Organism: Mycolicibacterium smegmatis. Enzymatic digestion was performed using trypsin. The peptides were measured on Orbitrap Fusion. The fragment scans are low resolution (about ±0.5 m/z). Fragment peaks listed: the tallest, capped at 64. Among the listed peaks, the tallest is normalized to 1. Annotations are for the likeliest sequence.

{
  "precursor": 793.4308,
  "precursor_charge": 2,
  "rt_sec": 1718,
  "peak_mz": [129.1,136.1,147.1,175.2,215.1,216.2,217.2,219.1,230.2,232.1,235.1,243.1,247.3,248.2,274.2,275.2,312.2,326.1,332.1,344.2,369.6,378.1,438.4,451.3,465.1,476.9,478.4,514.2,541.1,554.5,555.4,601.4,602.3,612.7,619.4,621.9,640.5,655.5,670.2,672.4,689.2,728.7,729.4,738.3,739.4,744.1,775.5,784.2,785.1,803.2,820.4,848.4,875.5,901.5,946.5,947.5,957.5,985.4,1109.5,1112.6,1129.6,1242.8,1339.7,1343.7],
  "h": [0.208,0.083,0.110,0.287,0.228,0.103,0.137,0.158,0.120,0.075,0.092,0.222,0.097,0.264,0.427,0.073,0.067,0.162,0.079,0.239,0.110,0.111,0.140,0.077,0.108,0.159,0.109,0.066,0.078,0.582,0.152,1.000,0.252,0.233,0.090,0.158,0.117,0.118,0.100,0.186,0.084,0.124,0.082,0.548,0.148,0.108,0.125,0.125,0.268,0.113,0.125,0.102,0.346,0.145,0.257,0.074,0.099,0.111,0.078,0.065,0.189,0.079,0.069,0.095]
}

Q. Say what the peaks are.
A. y2 (248.2), b3 (344.2), a2 (215.1), b2 (243.1), y1-18 (129.1), y10 (1129.6), y12^2 (672.4), b3-18 (326.1), y11^2 (621.9), y8 (901.5), y2-18 (230.2), y1 (147.1), y4 (478.4), y12 (1343.7), y11 (1242.8), y8^2 (451.3), y10-17 (1112.6)

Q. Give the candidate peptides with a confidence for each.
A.
1. LETLNNGRPITETK (confidence 99%)

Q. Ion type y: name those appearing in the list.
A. y1, y2, y4, y8, y10, y11 and y12.

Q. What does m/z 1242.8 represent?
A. Peak at m/z 1242.8, assigned y11: the last 11 residues (LNNGRPITETK), charge 1+.

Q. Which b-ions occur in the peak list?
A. b2 and b3.